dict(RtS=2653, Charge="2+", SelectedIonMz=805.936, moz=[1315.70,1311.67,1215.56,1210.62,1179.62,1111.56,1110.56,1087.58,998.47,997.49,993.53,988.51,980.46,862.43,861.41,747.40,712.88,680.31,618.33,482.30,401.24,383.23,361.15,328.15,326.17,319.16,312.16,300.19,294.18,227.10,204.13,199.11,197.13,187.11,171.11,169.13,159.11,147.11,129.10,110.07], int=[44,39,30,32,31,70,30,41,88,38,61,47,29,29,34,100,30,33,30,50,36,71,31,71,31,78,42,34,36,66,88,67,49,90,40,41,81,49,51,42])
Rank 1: VPVDLVDFDHLITK (confidence 65%)
Precursor neutral mass: 1609.857 Da
Assignments: 747.40 is y13-H2O++ | 129.10 is y1-H2O+ | 147.11 is y1+ | 197.13 is b2+ | 988.51 is y8+ | 1315.70 is y11+ | 312.16 is PVD internal | 110.07 is H immonium | 1087.58 is y9+ | 169.13 is a2+

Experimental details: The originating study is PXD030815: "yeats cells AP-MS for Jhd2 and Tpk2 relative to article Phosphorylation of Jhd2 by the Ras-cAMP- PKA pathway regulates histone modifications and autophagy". Sample: Saccharomyces cerevisiae. The sample: material: affinity-purified protein complexes from cell lysate; medium: YPD rich medium; time: grown to OD600 1.0; extract: anti-FLAG or IgG bead affinity purification, on-bead trypsin digest. Protease for the digest: trypsin. The instrument was Q Exactive HF, and the fragmentation method was HCD.